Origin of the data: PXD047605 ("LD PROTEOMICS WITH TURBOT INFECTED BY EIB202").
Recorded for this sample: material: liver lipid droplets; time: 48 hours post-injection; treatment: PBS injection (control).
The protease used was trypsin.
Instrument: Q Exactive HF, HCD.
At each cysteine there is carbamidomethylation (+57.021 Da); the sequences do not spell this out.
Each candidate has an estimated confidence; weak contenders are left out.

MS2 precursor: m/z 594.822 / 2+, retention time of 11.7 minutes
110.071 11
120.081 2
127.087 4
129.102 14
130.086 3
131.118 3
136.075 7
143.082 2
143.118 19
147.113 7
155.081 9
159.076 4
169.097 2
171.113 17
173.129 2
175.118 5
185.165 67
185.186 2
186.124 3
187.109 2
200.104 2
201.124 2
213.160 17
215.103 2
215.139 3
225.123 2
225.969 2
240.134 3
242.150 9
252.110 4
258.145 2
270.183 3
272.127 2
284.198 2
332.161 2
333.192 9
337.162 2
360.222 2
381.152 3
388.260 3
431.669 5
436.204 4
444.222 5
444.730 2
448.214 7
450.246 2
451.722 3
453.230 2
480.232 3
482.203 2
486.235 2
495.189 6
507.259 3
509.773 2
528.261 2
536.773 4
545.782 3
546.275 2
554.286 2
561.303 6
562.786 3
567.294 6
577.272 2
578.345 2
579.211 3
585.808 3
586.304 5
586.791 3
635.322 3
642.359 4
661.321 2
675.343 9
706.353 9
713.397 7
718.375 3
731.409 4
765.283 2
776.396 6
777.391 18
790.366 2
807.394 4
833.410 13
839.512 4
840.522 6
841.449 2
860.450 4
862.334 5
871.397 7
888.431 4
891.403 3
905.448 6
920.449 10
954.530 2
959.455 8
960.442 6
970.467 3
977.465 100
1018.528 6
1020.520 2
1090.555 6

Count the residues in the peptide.
Length: 12 residues.

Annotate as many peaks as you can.
y1 at 147.11 | y4 at 360.22 | y5 at 507.26 | y6 at 635.32 | y7 at 706.35 | y8 at 777.39 | y9 at 905.45 | y9++ at 453.23 | y10 at 1018.53 | y10++ at 509.77 | b2 at 171.11 | b3 at 284.20 | y1-H2O at 129.10 | y1-NH3 at 130.09 | y7-CH4SO at 642.36 | y8-CH4SO at 713.40 | y9-CH4SO at 841.45 | y9-NH3 at 888.43 | y10-CH4SO at 954.53 | a2 at 143.12 | parent-H2O++ at 585.81 | parent-NH3++ at 586.30

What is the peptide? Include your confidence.
AVLQAAQM(ox)GGVK
Certainty: 99%

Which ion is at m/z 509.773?
m/z 509.773: y10++, the last 10 residues (LQAAQMGGVK), charge 2+.

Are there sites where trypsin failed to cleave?
No missed cleavages.

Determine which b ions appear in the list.
b2 and b3.